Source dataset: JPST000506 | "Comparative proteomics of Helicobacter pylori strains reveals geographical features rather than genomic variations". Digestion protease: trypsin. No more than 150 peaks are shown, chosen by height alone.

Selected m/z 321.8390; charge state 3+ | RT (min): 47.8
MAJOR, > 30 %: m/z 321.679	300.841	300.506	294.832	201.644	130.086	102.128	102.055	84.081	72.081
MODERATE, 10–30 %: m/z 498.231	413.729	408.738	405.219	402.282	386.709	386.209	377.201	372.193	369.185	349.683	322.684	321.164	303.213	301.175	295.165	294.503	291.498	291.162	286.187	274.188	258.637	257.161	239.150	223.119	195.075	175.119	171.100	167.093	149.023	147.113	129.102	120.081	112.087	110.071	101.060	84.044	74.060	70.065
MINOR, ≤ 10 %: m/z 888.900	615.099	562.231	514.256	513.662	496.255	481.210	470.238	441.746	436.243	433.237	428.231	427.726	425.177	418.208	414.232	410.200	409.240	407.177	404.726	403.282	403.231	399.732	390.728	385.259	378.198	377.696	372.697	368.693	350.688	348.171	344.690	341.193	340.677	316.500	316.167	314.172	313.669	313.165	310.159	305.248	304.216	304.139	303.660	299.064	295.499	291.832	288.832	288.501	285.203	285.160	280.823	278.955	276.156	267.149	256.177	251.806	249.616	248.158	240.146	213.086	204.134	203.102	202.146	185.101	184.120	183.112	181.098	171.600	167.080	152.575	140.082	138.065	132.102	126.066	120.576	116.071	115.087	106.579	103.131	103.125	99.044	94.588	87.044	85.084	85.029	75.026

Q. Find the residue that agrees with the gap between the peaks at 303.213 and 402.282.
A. Gap of 99.069 observed, consistent with residue mass 99.068 for valine (V).

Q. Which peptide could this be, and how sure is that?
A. M(ox)REEVRK, probability 95%

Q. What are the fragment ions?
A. imm V at 72.08 | y1²⁺ at 74.06 | imm E-H2O at 84.04 | imm K-NH3 at 84.08 | imm K-NH3 isotope at 85.08 | imm E at 102.06 | imm R-NH3 at 112.09 | y1-H2O at 129.10 | y1-NH3 at 130.09 | y1 at 147.11 | b2²⁺ at 152.58 | y3²⁺ at 201.64 | y3²⁺ isotope at 202.15 | b2-CH4SO at 240.15 | y4-H2O²⁺ at 257.16 | y2-H2O at 285.20 | y2-NH3 at 286.19 | prec-CH4SO³⁺ at 300.51 | prec-CH4SO³⁺ isotope at 300.84 | prec-CH4SO³⁺ 2nd isotope at 301.18 | y2 at 303.21 | y2 isotope at 304.22 | prec-NH3³⁺ at 316.17 | b3-CH4SO at 369.19 | y3-NH3 at 385.26 | y6-H2O²⁺ at 399.73 | y3 at 402.28 | y3 isotope at 403.28 | y6²⁺ at 408.74 | y6²⁺ isotope at 409.24 | b4-CH4SO at 498.23 | b4 at 562.23

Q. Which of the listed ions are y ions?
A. y1, y2, y3 and y6.